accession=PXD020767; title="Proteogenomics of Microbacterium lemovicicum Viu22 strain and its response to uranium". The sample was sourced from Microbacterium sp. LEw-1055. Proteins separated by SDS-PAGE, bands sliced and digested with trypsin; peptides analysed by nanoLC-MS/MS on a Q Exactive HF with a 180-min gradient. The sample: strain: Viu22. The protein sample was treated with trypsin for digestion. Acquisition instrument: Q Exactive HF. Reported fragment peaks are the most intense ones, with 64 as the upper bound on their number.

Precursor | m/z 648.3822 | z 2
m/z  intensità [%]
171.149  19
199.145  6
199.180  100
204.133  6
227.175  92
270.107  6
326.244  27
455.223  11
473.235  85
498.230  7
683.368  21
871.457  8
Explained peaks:
| m/z | ion |
|---|---|
| 204.133 | y2 +GK |
| 473.235 | y5 +PGD |
| 683.368 | y7 +PL |
| 871.457 | y9 +TS |
| 227.175 | b2 +II |
| 326.244 | b3 +V |
| 455.223 | y5-H2O |
| 199.180 | a2 |
| 171.149 | internal-VV-CO |
| 199.145 | internal-VV |
| 270.107 | internal-PGD |
Peptide: IIVVTSPLPGDGK
Probability: 0.99
Modified residues: none; Molecular formula: C59H102N14O18; Calculated mass: 1294.7497 Da; Share of listed intensity explained: 98%; Backbone bonds with an ion: 6 of 12; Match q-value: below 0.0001